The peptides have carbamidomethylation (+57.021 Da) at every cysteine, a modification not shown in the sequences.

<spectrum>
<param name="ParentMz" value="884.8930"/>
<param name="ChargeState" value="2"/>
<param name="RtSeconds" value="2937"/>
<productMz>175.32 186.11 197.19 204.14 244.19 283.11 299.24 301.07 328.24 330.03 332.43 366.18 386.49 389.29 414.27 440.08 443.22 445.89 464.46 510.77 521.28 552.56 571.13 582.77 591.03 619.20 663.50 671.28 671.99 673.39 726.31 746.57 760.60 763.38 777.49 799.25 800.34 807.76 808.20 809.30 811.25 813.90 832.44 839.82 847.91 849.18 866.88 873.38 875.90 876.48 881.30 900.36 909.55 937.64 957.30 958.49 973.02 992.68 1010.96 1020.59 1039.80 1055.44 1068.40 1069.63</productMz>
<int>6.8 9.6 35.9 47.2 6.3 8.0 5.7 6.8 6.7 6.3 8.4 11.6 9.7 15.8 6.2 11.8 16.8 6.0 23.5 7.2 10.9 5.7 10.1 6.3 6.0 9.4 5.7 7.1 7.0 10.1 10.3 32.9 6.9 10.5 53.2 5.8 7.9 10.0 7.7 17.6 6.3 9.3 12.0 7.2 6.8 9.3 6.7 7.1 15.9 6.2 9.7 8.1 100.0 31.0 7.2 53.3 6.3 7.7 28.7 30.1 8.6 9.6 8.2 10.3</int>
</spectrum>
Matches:
#1 PVMDQTCCPQYTIR - very strong
PTMs: only the fixed ones
Molecular formula: C73H117N21O24S3
Mass error: -1.6 ppm
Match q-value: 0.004
Protein match: Arginyl-tRNA--protein transferase 1 (Ate1, Q9Z2A5)
Position in protein: 65-78
Species: Mus musculus
Peaks accounted for:
- y1, 175.32
- b2, 197.19
- b3, 328.24
- y3, 389.29
- b4, 443.22
- y5-NH3, 663.50
- y6, 777.49
- b7, 832.44
- p-H2O 2+, 875.90
- y7, 937.64

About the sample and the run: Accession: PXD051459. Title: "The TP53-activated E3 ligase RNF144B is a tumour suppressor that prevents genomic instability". Sample from Mus musculus. The digest was prepared with trypsin. The spectra come from Orbitrap Eclipse, and fragmentation was by HCD. Expect fragment mass errors of up to 0.5 m/z.